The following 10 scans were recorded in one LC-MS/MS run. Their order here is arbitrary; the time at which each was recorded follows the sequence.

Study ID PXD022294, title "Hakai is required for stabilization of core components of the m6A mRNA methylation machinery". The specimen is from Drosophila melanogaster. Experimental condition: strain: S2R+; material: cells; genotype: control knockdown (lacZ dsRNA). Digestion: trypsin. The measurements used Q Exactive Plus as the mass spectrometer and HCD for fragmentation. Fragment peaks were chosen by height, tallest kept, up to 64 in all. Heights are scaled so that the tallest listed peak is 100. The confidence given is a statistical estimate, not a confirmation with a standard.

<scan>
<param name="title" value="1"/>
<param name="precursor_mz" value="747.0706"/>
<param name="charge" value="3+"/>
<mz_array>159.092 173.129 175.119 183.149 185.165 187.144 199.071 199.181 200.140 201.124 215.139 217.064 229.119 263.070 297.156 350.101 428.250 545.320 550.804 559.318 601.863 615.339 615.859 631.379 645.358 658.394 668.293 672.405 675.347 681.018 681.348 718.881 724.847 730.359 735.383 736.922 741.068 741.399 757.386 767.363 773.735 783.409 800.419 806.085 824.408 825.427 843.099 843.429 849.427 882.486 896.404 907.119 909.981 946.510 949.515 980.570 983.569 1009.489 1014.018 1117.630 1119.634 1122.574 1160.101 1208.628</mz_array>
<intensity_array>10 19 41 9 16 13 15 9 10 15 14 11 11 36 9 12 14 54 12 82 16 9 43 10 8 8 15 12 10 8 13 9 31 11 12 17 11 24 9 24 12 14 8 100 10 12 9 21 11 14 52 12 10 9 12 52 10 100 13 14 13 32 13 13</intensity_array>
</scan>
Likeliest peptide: VLWRPLTNHLLEVC[Nethylmaleimide]QHR 0.99
Ions assigned: 175.12 is y1 | 668.29 is y4 | 767.36 is y5 | 896.40 is y6 | 1009.49 is y7 | 1122.57 is y8 | 1014.02 is y15²⁺ | 980.57 is b8 | 1117.63 is b9 | 559.32 is b9²⁺ | 615.86 is b10²⁺ | 672.41 is b11²⁺ | 736.92 is b12²⁺ | 550.80 is b9-NH3²⁺ | 185.17 is a2 | 741.07 is precursor-H2O³⁺ | 741.40 is precursor-NH3³⁺ | 187.14 is LT-CO internal | 201.12 is EV-CO internal | 215.14 is LT internal | 229.12 is EV internal | 159.09 is imm(W)
Retention time: 164.1 min

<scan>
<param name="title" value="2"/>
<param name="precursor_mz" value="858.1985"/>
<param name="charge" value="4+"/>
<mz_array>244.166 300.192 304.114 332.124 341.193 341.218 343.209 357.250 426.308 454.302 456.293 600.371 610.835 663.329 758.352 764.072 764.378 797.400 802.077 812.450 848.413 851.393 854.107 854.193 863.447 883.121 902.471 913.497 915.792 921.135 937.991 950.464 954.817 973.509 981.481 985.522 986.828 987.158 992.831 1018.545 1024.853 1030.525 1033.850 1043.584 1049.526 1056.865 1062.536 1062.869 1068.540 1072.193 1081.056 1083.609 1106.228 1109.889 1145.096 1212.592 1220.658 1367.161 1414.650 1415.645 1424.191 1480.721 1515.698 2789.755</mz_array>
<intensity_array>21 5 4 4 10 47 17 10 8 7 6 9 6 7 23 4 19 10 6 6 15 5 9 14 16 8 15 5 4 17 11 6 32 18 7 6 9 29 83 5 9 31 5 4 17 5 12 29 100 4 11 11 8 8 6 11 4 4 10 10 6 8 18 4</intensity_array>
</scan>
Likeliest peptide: IININTNSGVDKSQAAGNNLNAHGITPDKDLPK 0.99
Ions assigned: 244.17 is y2 | 357.25 is y3 | 600.37 is y5 | 812.45 is y7 | 913.50 is y8 | 1083.61 is y10 | 1220.66 is y11 | 610.84 is y11²⁺ | 902.47 is y17²⁺ | 937.99 is y18²⁺ | 973.51 is y19²⁺ | 1081.06 is y21²⁺ | 1145.10 is y22²⁺ | 854.11 is y25³⁺ | 883.12 is y26³⁺ | 921.14 is y27³⁺ | 954.82 is y28³⁺ | 992.83 is y29³⁺ | 1030.53 is y30³⁺ | 1068.54 is y31³⁺ | 1106.23 is y32³⁺ | 341.22 is b3 | 454.30 is b4 | 802.08 is b24³⁺ | 1062.87 is b31³⁺ | 426.31 is a4
Retention time: 116.4 min

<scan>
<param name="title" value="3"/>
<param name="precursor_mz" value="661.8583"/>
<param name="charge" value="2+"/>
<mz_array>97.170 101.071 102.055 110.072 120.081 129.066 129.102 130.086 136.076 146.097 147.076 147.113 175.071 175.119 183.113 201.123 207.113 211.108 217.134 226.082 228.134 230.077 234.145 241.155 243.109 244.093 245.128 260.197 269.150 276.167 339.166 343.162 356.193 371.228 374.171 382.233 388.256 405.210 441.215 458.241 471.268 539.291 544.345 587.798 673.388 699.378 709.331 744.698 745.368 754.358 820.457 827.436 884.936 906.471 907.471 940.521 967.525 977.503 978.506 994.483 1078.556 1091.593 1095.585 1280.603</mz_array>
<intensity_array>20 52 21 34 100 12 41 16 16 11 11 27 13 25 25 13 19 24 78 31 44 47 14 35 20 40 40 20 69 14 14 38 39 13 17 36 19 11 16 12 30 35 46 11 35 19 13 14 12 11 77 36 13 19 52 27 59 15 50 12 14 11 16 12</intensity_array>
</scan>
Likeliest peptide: LNQFFEGVQLK 0.99
Ions assigned: 147.11 is y1 | 260.20 is y2 | 388.26 is y3 | 544.35 is y5 | 673.39 is y6 | 820.46 is y7 | 967.53 is y8 | 1095.59 is y9 | 228.13 is b2 | 356.19 is b3 | 129.10 is y1-H2O | 130.09 is y1-NH3 | 371.23 is y3-NH3 | 1078.56 is y9-NH3 | 539.29 is y9-H2O²⁺ | 211.11 is b2-NH3 | 339.17 is b3-NH3 | 101.07 is imm(Q) | 102.06 is imm(E) | 120.08 is imm(F)
Retention time: 152.8 min

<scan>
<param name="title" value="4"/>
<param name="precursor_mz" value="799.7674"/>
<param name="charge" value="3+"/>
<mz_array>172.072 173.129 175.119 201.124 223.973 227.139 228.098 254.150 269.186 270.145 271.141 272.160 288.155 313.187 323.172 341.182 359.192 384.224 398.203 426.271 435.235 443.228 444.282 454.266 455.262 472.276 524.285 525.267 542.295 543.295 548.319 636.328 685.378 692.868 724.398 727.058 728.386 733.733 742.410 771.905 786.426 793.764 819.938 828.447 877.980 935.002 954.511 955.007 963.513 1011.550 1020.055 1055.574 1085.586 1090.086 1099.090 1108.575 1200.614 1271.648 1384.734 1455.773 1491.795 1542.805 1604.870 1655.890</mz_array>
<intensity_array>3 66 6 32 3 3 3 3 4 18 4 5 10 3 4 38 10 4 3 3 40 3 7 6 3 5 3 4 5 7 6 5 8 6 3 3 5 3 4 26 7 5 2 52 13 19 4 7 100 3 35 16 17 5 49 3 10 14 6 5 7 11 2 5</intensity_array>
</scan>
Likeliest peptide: SLSALGNVISALADGNKTHIPYR 0.99
Ions assigned: 175.12 is y1 | 435.24 is y3 | 548.32 is y4 | 685.38 is y5 | 786.43 is y6 | 1085.59 is y9 | 543.30 is y9²⁺ | 1200.61 is y10 | 1271.65 is y11 | 636.33 is y11²⁺ | 1384.73 is y12 | 692.87 is y12²⁺ | 1455.77 is y13 | 728.39 is y13²⁺ | 1542.81 is y14 | 771.91 is y14²⁺ | 1655.89 is y15 | 828.45 is y15²⁺ | 877.98 is y16²⁺ | 935.00 is y17²⁺ | 963.51 is y18²⁺ | 1020.06 is y19²⁺ | 1055.57 is y20²⁺ | 1099.09 is y21²⁺ | 201.12 is b2 | 288.16 is b3 | 359.19 is b4 | 472.28 is b5 | 742.41 is b8 | 819.94 is y15-NH3²⁺ | 954.51 is y18-H2O²⁺ | 955.01 is y18-NH3²⁺ | 1090.09 is y21-H2O²⁺ | 270.15 is b3-H2O | 341.18 is b4-H2O | 454.27 is b5-H2O | 724.40 is b8-H2O | 173.13 is a2 | 444.28 is a5 | 793.76 is precursor-H2O³⁺ | 172.07 is GN internal | 254.15 is LSA-H2O internal | 271.14 is GNV internal | 272.16 is LSA internal | 384.22 is LGNV internal
Retention time: 203.3 min

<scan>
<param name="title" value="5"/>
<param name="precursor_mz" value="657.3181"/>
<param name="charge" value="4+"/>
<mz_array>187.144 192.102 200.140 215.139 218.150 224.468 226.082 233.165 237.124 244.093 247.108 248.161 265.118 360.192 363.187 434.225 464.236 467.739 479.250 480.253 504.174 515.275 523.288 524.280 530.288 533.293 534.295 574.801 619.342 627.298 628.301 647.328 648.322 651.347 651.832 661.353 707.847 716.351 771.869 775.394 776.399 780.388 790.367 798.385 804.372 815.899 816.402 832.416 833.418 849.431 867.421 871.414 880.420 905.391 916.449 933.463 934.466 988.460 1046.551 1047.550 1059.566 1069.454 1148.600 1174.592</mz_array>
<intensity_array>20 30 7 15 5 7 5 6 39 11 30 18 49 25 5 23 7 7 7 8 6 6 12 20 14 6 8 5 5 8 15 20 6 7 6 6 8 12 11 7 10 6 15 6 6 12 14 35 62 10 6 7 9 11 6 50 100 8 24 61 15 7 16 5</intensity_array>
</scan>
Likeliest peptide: KAPPEQSEEAQEQDPLTEGTDKAK 0.99
Ions assigned: 218.15 is y2 | 619.34 is y6 | 849.43 is y8 | 1059.57 is y10 | 530.29 is y10²⁺ | 1174.59 is y11 | 651.83 is y12²⁺ | 716.35 is y13²⁺ | 780.39 is y14²⁺ | 815.90 is y15²⁺ | 880.42 is y16²⁺ | 988.46 is y18²⁺ | 200.14 is b2 | 523.29 is b5 | 651.35 is b6 | 867.42 is b8 | 771.87 is y14-NH3²⁺ | 871.41 is y16-H2O²⁺ | 816.40 is y15²⁺+i
Looks chimeric with: YTITGNQVGETK, charge 2, m/z 655.83; its peaks: 248.16 is y2 | 265.12 is b2 | 434.23 is y4 | 479.25 is b4 | 533.29 is y5 | 661.35 is y6 | 775.39 is y7 | 832.42 is y8 | 933.46 is y9 | 934.47 is b9 | 1046.55 is y10
Retention time: 68.4 min

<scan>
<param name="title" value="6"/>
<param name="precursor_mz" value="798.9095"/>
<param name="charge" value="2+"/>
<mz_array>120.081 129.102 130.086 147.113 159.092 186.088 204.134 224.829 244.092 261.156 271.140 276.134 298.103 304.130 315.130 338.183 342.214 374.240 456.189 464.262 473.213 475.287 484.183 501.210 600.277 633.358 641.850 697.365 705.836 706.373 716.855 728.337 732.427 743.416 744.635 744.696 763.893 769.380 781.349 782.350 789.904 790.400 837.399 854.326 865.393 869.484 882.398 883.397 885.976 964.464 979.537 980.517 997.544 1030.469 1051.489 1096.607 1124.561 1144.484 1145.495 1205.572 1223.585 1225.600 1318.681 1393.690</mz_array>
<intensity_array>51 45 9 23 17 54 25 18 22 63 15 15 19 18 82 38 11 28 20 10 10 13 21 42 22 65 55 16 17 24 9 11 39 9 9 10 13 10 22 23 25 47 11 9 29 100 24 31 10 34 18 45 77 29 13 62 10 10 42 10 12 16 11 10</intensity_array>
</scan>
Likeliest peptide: ANEWVQHVSATLGGK 0.99
Ions assigned: 147.11 is y1 | 204.13 is y2 | 261.16 is y3 | 374.24 is y4 | 475.29 is y5 | 633.36 is y7 | 732.43 is y8 | 869.48 is y9 | 997.54 is y10 | 1096.61 is y11 | 641.85 is y12²⁺ | 706.37 is y13²⁺ | 186.09 is b2 | 315.13 is b3 | 501.21 is b4 | 600.28 is b5 | 728.34 is b6 | 865.39 is b7 | 964.46 is b8 | 1051.49 is b9 | 1223.59 is b11 | 1393.69 is b13 | 129.10 is y1-H2O | 130.09 is y1-NH3 | 979.54 is y10-H2O | 980.52 is y10-NH3 | 697.37 is y13-H2O²⁺ | 298.10 is b3-NH3 | 484.18 is b4-NH3 | 1205.57 is b11-H2O | 716.86 is b14-H2O²⁺ | 473.21 is a4 | 837.40 is a7 | 789.90 is precursor-H2O²⁺ | 790.40 is precursor-NH3²⁺ | 244.09 is NE internal | 464.26 is VQHV internal | 159.09 is imm(W)
Retention time: 124.7 min

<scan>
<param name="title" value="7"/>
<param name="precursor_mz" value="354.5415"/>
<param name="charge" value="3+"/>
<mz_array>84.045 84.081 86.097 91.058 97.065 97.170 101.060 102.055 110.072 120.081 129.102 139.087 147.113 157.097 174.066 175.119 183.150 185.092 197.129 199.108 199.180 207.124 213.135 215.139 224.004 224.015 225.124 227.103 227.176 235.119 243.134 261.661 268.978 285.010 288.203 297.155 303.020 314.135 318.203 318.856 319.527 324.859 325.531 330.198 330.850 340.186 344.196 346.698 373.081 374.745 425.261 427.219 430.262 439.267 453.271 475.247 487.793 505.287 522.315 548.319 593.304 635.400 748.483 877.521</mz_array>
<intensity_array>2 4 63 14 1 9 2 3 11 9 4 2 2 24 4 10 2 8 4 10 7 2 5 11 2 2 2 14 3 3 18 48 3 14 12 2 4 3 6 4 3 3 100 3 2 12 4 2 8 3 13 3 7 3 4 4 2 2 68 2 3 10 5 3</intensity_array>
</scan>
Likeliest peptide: SPELIPHLR 0.99
Ions assigned: 175.12 is y1 | 288.20 is y2 | 425.26 is y3 | 213.14 is y3²⁺ | 522.32 is y4 | 261.66 is y4²⁺ | 635.40 is y5 | 318.20 is y5²⁺ | 748.48 is y6 | 374.75 is y6²⁺ | 877.52 is y7 | 439.27 is y7²⁺ | 487.79 is y8²⁺ | 325.53 is y8³⁺ | 185.09 is b2 | 314.14 is b3 | 427.22 is b4 | 505.29 is y4-NH3 | 430.26 is y7-H2O²⁺ | 157.10 is a2 | 199.11 is PE-CO internal | 199.18 is LI-CO internal | 207.12 is PH-CO internal | 215.14 is EL-CO internal | 225.12 is EL-H2O internal | 227.10 is PE internal | 227.18 is LI internal | 235.12 is PH internal | 243.13 is EL internal | 340.19 is PEL internal | 453.27 is PELI internal | 84.05 is imm(E-H2O) | 86.10 is imm(L/I) | 102.06 is imm(E) | 110.07 is imm(H)
Retention time: 106.7 min

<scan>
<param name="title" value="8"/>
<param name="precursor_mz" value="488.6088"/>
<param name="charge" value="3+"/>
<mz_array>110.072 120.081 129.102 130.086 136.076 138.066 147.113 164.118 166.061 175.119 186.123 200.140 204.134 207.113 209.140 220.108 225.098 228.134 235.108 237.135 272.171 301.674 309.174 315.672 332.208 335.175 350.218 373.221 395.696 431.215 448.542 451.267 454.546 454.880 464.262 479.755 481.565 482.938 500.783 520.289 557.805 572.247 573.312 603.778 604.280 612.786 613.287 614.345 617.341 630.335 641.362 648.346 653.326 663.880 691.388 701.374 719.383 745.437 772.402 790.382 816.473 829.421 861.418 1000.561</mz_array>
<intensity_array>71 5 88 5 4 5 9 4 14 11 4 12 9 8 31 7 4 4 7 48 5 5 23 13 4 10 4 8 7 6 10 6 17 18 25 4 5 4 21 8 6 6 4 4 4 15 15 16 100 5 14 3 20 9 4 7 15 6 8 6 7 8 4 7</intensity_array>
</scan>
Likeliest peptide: HVLNPSAKPFTPR 0.99
Ions assigned: 175.12 is y1 | 272.17 is y2 | 373.22 is y3 | 520.29 is y4 | 617.34 is y5 | 309.17 is y5²⁺ | 745.44 is y6 | 816.47 is y7 | 1000.56 is y9 | 500.78 is y9²⁺ | 557.81 is y10²⁺ | 614.35 is y11²⁺ | 663.88 is y12²⁺ | 237.14 is b2 | 350.22 is b3 | 464.26 is b4 | 648.35 is b6 | 719.38 is b7 | 332.21 is b3-H2O | 630.34 is b6-H2O | 315.67 is b6-H2O²⁺ | 701.37 is b7-H2O | 209.14 is a2 | 691.39 is a7 | 482.94 is precursor-NH3³⁺ | 200.14 is AK internal | 228.13 is LN internal | 110.07 is imm(H) | 120.08 is imm(F)
Looks chimeric with: VHSFEAHSDYLR, charge 3, m/z 487.57; its peaks: 451.27 is y3 | 653.33 is y5 | 790.38 is y6 | 861.42 is y7
Retention time: 70.0 min

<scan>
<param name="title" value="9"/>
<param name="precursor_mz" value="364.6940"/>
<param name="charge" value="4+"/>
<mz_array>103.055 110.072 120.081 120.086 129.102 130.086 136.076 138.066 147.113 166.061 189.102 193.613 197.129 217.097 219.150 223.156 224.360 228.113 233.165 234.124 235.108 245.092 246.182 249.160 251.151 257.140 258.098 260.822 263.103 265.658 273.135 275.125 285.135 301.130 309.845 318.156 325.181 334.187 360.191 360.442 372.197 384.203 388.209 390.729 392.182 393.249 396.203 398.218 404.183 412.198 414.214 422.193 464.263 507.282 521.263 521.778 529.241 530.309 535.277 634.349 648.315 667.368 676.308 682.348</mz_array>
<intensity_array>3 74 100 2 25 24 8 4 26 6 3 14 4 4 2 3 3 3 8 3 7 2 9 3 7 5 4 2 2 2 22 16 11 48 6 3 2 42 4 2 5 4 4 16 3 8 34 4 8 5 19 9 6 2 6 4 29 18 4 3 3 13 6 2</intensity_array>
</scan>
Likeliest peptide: HYLDFIHHFVK 0.99
Ions assigned: 147.11 is y1 | 246.18 is y2 | 393.25 is y3 | 197.13 is y3²⁺ | 530.31 is y4 | 265.66 is y4²⁺ | 667.37 is y5 | 334.19 is y5²⁺ | 390.73 is y6²⁺ | 260.82 is y6³⁺ | 464.26 is y7²⁺ | 309.85 is y7³⁺ | 521.78 is y8²⁺ | 301.13 is b2 | 414.21 is b3 | 529.24 is b4 | 676.31 is b5 | 129.10 is y1-H2O | 130.09 is y1-NH3 | 396.20 is b3-H2O | 273.14 is a2 | 648.32 is a5 | 360.19 is precursor-H2O⁴⁺ | 223.16 is IH-CO internal | 235.11 is DF-CO internal | 251.15 is IH internal | 257.14 is HF-CO internal | 263.10 is DF internal | 275.13 is HH internal | 285.14 is HF internal | 384.20 is HFV internal | 388.21 is IHH internal | 392.18 is YLD internal | 398.22 is FIH internal | 422.19 is HHF internal | 521.26 is HHFV internal | 535.28 is FIHH internal | 110.07 is imm(H) | 120.08 is imm(F) | 136.08 is imm(Y) | 360.44 is precursor-H2O⁴⁺+i
Retention time: 144.4 min

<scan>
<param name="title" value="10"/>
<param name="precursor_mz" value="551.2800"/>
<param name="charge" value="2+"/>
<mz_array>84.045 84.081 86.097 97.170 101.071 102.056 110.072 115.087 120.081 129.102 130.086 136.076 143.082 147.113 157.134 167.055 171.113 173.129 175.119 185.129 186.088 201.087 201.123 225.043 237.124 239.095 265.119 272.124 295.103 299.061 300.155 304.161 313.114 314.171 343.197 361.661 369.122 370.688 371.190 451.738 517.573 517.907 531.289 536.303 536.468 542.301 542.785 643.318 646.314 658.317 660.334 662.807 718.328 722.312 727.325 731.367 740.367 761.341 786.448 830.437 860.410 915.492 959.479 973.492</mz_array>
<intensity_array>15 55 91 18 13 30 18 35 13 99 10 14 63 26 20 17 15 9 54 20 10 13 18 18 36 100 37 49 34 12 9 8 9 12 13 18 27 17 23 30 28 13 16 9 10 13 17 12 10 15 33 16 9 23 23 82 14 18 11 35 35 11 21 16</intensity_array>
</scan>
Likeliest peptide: AAEVAENLER 0.99
Ions assigned: 175.12 is y1 | 304.16 is y2 | 531.29 is y4 | 660.33 is y5 | 731.37 is y6 | 830.44 is y7 | 959.48 is y8 | 143.08 is b2 | 272.12 is b3 | 371.19 is b4 | 115.09 is a2 | 343.20 is a4 | 300.16 is AEV internal | 84.05 is imm(E-H2O) | 86.10 is imm(L/I) | 102.06 is imm(E)
Retention time: 60.7 min